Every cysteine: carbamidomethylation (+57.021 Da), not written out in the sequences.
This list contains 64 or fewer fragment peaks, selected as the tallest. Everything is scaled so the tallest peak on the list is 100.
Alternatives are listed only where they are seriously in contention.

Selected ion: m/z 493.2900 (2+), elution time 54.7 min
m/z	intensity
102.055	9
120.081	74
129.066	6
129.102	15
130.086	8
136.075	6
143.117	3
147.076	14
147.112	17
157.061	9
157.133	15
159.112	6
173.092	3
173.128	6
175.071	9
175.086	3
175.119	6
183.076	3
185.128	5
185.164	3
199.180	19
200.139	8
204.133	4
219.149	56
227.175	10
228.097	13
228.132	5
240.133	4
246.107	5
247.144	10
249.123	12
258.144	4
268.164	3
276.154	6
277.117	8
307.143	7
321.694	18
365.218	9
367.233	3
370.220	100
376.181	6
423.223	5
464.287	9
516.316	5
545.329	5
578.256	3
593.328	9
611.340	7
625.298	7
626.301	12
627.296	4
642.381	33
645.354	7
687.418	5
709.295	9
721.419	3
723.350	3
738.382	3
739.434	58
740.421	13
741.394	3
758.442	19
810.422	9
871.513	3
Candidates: {"FVPPAVVEK": "confident, 99%"}
Chemical formula: C48H76N10O12 | Theoretical neutral mass: 984.5644 Da | Intensity explained: 59% | Bonds covered: 5 of 8 | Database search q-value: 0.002 | Stretches of unproven order: F1-V2, A5-V7
What each peak is:
102.06	E immonium
120.08	F immonium
129.10	y1-H2O
130.09	y1-NH3
147.11	y1
219.15	a2
247.14	b2
258.14	y2-H2O
268.16	internal-PAV
276.15	y2
321.69	y6++
365.22	internal-VPPA
367.23	internal-PAVV
370.22	y7++
464.29	internal-PPAVV
545.33	y5
593.33	internal-PPAVVE
642.38	y6
721.42	y7-H2O
739.43	y7

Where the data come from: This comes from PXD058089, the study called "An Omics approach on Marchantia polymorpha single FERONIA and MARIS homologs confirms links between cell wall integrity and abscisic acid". Sample origin: Marchantia polymorpha. Conditions of this sample: run type: fraction series; material: thallus with rhizoids; pooled conditions: Tak-1, Tak-2, Mpfer-1, Mpmri-1; extract: strong cation exchange fractionation; fraction: SCX fraction 7. enzyme=trypsin. These are HCD spectra acquired on Q Exactive Plus.